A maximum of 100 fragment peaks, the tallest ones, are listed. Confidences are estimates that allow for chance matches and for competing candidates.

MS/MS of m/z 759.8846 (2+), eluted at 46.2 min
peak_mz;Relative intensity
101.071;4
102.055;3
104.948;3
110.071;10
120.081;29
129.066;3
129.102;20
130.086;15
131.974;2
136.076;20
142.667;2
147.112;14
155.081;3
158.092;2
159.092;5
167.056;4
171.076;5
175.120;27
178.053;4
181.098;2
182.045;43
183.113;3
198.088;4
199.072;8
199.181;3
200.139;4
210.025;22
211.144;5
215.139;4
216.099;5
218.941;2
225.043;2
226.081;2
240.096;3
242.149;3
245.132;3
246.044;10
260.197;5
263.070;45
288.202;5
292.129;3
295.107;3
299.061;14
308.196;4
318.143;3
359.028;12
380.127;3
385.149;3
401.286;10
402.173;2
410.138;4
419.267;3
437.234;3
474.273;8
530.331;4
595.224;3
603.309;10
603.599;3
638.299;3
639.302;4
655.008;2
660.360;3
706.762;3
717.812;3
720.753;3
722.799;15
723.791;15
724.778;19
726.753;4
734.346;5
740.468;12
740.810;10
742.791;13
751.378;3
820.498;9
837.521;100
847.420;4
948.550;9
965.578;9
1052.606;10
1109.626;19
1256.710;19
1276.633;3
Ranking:
1. DM[+15.9949]FGSQPPLELIR, very strong
Modifications: oxidation on M2; Monoisotopic mass: 1517.7548 Da; Share of listed intensity explained: 47%; Cleavages seen: 10 of 12; Order taken from the database: D1-M2, P8-L9
Peak identities: 175.120 (y1), 288.202 (y2), 401.286 (y3), 530.331 (y4), 740.468 (y6), 837.521 (y7), 419.267 (y7²⁺), 965.578 (y8), 1052.606 (y9), 1109.626 (y10), 1256.710 (y11), 263.070 (b2), 410.138 (b3), 158.092 (y1-NH3), 820.498 (y7-NH3), 948.550 (y8-NH3), 199.072 (b2-CH4SO), 751.378 (precursor-NH3²⁺), 198.088 (internal SQ-H2O), 211.144 (internal PL), 216.099 (internal SQ), 292.129 (internal FGS), 308.196 (internal PPL), 101.071 (Q immonium), 102.055 (E immonium), 120.081 (F immonium)

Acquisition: The sample comes from Homo sapiens. Conditions of this sample: material: ejaculated spermatozoa. Proteins were cut into peptides with trypsin. For these spectra the fragmentation method was HCD.